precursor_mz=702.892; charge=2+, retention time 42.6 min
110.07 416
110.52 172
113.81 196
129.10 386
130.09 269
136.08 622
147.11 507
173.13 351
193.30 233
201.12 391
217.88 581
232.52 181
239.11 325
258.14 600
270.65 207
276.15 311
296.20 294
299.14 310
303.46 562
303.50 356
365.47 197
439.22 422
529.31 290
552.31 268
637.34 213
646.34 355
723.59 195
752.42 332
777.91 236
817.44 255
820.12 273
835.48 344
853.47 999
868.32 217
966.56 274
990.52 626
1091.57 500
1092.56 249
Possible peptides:
1) ISLTHTSLLYEK (confidence 99%)
Theoretical neutral mass: 1403.7660 Da
Explained intensity: 63%
Bond coverage: 10 of 11
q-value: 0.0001
Precursor neutral mass: 1403.769 Da
Matched peaks: 147.11 y1, 276.15 y2, 439.22 y3, 752.42 y6, 990.52 y8, 1091.57 y9, 646.34 y11^2, 201.12 b2, 552.31 b5, 853.47 b8, 966.56 b9, 129.10 y1-H2O, 130.09 y1-NH3, 258.14 y2-H2O, 637.34 y11-H2O^2, 296.20 b3-H2O, 173.13 a2, 239.11 internal-TH, 110.07 Imm-H, 136.08 Imm-Y

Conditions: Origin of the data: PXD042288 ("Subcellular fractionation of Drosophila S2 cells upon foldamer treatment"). Sample from Drosophila melanogaster. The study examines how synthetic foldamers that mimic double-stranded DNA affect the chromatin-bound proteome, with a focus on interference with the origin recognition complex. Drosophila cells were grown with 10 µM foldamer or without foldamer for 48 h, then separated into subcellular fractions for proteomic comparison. Sample details: material: cultured cells; medium: Schneider's Drosophila medium; time: 48 h. The digesting enzyme was trypsin. How were the spectra acquired? On Q Exactive HF, using HCD.